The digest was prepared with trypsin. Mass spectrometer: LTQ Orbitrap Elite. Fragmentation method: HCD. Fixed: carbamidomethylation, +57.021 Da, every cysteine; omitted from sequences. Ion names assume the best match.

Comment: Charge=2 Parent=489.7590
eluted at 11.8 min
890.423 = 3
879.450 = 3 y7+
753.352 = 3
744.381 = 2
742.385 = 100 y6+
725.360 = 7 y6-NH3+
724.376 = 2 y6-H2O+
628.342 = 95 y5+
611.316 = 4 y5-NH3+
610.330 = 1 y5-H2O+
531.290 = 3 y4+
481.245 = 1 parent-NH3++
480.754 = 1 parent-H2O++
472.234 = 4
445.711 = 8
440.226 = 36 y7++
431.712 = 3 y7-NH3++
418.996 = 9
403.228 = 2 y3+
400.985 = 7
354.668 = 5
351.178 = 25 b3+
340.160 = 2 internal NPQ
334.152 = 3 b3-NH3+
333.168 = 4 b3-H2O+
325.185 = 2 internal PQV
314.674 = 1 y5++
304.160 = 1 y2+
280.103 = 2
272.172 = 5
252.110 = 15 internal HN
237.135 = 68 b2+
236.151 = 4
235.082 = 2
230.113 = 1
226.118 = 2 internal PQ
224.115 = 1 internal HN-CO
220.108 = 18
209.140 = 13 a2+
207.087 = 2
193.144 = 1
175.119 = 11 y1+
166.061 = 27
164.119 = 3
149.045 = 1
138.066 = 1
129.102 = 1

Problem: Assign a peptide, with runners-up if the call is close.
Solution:
1) VHNPQVER - 99%